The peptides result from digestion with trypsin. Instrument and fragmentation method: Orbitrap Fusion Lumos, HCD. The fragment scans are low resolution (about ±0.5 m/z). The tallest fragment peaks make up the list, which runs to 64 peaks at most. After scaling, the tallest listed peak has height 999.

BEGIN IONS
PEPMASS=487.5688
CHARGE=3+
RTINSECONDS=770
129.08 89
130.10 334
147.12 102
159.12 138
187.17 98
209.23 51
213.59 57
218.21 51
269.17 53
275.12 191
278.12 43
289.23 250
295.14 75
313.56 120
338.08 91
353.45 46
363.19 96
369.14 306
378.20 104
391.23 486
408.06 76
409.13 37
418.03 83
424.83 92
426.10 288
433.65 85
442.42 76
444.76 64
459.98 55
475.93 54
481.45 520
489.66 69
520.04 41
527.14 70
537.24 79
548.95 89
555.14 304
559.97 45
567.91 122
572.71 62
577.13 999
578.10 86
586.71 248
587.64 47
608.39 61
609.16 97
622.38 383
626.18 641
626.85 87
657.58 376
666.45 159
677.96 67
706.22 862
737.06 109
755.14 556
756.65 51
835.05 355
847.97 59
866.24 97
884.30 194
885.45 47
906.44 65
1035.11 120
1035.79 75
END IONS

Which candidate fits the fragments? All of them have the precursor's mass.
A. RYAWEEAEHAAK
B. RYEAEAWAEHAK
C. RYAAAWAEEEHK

Choose A, RYAWEEAEHAAK.

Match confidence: 0.99
Interpreted peaks:
m/z 147.12: y1 +K
m/z 218.21: y2 +A
m/z 426.10: y4 +HA
m/z 213.59: y4++
m/z 555.14: y5 +E
m/z 278.12: y5++
m/z 626.18: y6 +A
m/z 313.56: y6++
m/z 755.14: y7 +E
m/z 378.20: y7++
m/z 884.30: y8 +E
m/z 391.23: b3 +RYA
m/z 577.13: b4 +W
m/z 706.22: b5 +E
m/z 353.45: b5++
m/z 835.05: b6 +E
m/z 418.03: b6++
m/z 906.44: b7 +A
m/z 1035.11: b8 +E
m/z 586.71: b9++ +H
m/z 622.38: b10++ +A
m/z 657.58: b11++ +A
m/z 408.06: y4-H2O
m/z 537.24: y5-H2O
m/z 609.16: y6-NH3
m/z 866.24: y8-H2O
m/z 433.65: y8-H2O++
m/z 444.76: b7-H2O++
m/z 363.19: a3
m/z 129.08: a1 or y1-H2O
m/z 289.23: y3 or b4++
m/z 481.45: parent-H2O+++
m/z 159.12: imm. W
m/z 578.10: b4 isotope
m/z 885.45: y8 isotope